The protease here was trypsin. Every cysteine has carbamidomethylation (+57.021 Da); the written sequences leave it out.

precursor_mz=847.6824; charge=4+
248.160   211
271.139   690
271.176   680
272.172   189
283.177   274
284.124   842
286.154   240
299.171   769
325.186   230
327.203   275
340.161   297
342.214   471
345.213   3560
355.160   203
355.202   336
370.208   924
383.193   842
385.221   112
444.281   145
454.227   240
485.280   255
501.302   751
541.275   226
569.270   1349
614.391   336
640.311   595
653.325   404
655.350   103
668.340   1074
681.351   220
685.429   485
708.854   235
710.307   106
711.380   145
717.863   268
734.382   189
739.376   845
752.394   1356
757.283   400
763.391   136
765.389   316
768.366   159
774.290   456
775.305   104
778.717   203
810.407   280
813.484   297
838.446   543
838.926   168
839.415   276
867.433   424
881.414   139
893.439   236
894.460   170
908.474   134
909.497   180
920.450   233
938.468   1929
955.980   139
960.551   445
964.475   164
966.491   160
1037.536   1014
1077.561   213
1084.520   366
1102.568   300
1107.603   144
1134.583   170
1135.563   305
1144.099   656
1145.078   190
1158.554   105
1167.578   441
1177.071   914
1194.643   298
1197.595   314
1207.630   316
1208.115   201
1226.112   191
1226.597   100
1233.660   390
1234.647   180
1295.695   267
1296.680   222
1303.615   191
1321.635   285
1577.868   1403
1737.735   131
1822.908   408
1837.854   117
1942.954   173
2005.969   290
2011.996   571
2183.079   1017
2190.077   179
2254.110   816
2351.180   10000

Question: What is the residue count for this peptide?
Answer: Its length is 34 residues.

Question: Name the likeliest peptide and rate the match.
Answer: AGAVAPADVWVPAGNTGM[+15.9949]EPGKTSFFQALGVPTK
Posterior probability: 99%
Runners-up: nothing close

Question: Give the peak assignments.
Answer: y23+ at 2351.180, y3+ at 345.213, b10+ at 938.468, y15+ at 1577.868, b9+ at 752.394, int(PADVW) at 569.270, int(PADVWV) at 668.340, y21+ at 2183.079, b11+ at 1037.536, b5+ at 370.208, int(PAD) at 284.124, int(PADV) at 383.193, y22+ at 2254.110, b4+ at 299.171, y5+ at 501.302, a4+ at 271.176, y19+ at 2011.996, y7+ at 685.429, a5+ at 342.214, y9+ at 960.551, y23-NH3++ at 1167.578, b8+ at 653.325, y6+ at 614.391, y11+ at 1194.643, int(PAGN) at 340.161, y8+ at 813.484, y3-H2O+ at 327.203, int(PGK) at 283.177, y12+ at 1295.695, int(VW) at 286.154, b10-H2O+ at 920.450, int(VPAG) at 325.186, y2+ at 248.160, int(APAD) at 355.160, b9-H2O+ at 734.382, b12+ at 1134.583, y4+ at 444.281, y18++ at 955.980, int(VWV) at 385.221

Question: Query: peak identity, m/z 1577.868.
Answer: m/z 1577.868 = y15+; the last 15 residues (PGKTSFFQALGVPTK), charge 1+.

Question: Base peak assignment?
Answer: m/z 2351.180 = y23+; the last 23 residues (PAGNTGMEPGKTSFFQALGVPTK), charge 1+.

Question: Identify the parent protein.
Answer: 60S acidic ribosomal protein P0 (SMACR_00356, A0A8S8ZQ76), residues 111 to 144.